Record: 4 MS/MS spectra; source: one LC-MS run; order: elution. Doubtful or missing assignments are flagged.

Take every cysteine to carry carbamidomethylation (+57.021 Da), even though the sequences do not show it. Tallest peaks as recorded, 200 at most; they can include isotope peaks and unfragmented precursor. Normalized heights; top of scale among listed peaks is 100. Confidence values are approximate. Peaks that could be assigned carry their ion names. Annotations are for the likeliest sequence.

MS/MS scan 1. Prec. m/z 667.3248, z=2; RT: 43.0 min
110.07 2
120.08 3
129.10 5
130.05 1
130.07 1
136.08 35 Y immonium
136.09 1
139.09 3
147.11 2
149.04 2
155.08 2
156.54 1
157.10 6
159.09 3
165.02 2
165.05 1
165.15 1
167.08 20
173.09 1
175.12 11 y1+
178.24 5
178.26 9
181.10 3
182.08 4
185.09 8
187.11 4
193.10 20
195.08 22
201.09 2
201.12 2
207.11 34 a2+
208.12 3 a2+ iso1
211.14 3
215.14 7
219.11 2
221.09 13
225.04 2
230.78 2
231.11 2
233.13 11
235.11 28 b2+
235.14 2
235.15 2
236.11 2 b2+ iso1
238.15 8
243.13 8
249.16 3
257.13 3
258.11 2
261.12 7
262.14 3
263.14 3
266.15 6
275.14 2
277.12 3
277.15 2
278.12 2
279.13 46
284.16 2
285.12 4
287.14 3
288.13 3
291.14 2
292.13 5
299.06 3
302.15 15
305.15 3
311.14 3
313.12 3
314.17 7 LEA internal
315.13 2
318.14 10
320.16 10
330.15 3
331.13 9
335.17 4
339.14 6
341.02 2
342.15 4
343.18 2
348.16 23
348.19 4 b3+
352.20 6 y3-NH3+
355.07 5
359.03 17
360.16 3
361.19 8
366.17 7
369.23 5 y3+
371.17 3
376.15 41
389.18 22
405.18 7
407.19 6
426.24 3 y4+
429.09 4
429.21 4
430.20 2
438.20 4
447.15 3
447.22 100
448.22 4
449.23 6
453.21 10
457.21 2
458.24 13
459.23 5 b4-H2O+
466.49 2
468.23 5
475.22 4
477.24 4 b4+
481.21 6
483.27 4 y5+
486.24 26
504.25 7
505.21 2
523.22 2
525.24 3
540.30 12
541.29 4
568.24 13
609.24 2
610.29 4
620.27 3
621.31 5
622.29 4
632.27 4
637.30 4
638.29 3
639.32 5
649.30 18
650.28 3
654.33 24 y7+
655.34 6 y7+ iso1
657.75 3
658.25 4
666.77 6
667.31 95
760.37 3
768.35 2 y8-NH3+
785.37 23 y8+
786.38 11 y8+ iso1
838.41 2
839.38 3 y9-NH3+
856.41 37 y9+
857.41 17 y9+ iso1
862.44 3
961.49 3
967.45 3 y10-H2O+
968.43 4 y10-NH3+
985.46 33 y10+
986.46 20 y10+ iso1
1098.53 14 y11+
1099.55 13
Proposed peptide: AYLEAMNGGGPPR as its M+1 isotope - confident, 99%

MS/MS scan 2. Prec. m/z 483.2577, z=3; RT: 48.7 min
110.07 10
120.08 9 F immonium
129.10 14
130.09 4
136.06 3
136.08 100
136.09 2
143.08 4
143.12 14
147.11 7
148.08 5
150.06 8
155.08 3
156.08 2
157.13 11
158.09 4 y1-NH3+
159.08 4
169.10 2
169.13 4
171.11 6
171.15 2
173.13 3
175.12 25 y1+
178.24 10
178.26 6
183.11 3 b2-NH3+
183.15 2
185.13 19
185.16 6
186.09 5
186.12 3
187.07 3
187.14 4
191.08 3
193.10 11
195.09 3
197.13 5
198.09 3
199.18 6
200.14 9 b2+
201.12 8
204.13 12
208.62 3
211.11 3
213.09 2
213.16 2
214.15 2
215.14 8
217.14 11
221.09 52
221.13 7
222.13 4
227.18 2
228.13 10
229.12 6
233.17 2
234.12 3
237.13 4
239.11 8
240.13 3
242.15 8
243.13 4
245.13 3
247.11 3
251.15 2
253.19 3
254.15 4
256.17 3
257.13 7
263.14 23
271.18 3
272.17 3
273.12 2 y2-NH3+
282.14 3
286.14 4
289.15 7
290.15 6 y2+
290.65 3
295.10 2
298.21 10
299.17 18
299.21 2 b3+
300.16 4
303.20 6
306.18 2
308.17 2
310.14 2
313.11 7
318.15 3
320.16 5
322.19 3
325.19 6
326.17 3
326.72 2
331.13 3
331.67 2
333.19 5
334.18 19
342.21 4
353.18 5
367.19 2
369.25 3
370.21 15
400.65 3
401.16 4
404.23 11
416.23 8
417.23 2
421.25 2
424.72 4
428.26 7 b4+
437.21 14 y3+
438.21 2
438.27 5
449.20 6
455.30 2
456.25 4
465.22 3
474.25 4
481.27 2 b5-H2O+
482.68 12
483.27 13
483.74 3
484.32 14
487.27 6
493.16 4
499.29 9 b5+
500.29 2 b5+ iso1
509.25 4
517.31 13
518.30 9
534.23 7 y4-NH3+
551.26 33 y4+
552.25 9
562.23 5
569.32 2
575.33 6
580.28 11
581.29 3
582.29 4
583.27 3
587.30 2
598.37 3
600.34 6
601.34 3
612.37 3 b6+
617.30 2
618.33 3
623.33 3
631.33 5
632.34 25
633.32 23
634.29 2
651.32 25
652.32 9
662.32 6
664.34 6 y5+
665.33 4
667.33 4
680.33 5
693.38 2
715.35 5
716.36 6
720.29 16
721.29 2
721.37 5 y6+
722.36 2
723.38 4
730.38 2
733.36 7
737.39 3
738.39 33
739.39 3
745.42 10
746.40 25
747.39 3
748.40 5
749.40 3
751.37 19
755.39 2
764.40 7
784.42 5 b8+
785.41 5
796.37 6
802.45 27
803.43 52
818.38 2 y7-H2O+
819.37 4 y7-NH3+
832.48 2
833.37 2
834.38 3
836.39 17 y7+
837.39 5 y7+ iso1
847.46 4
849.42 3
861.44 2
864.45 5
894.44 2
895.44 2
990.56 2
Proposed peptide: AKVEAIN[Deamidated]GLNFDR - fairly confident, 90%

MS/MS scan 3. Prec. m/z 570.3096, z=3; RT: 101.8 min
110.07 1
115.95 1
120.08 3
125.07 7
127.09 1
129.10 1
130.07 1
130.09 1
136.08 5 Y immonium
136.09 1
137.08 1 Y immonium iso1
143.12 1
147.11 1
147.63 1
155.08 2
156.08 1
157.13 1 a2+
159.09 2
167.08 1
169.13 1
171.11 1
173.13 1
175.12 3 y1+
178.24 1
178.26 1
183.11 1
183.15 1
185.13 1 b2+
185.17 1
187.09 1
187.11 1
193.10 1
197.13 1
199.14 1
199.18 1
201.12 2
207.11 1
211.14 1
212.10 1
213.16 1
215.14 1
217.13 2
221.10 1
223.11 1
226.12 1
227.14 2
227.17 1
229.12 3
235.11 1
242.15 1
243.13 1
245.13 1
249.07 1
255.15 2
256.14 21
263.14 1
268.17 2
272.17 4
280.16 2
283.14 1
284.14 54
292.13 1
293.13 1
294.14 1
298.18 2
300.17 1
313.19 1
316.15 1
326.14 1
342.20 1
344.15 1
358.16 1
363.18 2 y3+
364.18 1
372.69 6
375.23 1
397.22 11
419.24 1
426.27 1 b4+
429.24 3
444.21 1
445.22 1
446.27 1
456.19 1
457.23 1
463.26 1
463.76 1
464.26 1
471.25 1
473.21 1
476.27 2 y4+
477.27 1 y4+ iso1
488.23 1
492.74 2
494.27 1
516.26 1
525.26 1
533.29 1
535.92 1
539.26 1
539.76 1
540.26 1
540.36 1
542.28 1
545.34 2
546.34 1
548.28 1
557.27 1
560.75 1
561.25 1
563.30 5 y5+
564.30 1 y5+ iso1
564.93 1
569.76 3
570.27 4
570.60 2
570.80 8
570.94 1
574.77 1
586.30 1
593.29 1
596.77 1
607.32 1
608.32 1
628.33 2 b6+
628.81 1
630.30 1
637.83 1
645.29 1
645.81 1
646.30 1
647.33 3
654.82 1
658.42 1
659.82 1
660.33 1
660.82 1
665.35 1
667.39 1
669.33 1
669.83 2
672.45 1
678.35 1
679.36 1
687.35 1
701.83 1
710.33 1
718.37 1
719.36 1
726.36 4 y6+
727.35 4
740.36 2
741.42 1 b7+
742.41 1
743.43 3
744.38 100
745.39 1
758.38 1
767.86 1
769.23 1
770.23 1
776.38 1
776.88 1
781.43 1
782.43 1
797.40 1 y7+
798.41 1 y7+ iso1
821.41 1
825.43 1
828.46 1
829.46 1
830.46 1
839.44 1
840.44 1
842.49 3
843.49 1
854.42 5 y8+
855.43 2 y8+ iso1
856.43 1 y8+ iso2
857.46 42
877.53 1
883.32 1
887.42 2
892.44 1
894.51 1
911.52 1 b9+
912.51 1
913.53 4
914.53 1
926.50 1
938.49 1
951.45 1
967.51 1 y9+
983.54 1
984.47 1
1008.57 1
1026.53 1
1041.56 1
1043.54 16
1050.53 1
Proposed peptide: IALQSDLLGAYSLGMR as its M+1 isotope - tentative, 45%; else IAIQSDLLGAYSLGMR as its M+1 isotope - tentative, 45%
The sequence fits with Ile and with Leu.

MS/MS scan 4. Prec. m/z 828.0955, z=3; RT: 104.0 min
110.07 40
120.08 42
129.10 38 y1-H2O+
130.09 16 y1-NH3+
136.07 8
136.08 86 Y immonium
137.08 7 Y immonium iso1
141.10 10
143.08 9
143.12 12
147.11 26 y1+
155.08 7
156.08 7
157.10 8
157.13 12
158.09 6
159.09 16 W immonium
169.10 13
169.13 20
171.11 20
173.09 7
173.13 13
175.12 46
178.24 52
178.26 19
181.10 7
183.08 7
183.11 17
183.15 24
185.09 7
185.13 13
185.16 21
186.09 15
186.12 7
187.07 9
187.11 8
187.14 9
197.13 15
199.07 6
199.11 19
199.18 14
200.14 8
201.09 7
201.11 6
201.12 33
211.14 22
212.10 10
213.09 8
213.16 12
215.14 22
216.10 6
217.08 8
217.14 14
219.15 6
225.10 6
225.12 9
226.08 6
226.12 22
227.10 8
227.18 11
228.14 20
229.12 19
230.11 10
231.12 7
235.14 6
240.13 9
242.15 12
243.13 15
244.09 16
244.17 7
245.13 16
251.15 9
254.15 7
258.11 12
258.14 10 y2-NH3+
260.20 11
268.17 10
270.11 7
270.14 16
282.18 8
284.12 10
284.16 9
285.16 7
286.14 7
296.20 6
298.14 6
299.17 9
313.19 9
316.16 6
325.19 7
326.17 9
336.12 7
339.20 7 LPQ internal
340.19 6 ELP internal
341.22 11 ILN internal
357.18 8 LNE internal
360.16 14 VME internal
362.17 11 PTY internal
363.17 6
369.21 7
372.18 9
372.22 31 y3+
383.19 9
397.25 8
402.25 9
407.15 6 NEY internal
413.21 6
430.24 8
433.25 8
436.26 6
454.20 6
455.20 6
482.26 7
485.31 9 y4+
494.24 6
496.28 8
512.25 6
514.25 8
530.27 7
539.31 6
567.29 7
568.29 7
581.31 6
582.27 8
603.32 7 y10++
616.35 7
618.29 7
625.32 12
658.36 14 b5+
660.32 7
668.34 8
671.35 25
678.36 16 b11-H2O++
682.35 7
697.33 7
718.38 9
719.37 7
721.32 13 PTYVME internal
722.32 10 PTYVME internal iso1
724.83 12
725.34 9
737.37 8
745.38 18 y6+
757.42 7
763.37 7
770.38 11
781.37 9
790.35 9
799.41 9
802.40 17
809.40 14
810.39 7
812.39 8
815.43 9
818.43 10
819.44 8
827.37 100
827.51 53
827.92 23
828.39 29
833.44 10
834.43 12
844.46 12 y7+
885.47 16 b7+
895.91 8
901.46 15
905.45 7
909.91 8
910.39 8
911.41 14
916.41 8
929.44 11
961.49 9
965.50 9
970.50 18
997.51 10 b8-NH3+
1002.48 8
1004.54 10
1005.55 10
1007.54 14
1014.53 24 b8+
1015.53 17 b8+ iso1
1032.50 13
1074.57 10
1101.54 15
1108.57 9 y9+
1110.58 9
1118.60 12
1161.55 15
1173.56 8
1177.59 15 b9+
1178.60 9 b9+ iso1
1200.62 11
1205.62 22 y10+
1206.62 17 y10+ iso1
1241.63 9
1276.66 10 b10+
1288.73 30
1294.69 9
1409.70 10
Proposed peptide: KTWEILNEYVPTYVMELPQK as its M+1 isotope - confident, 99%

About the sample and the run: The sample under study is from Moorella thermoacetica ATCC 39073. Sample conditions: strain: ATCC 39073. The enzyme used for digestion was trypsin. Acquisition details: instrument Orbitrap Fusion Lumos, fragmentation HCD.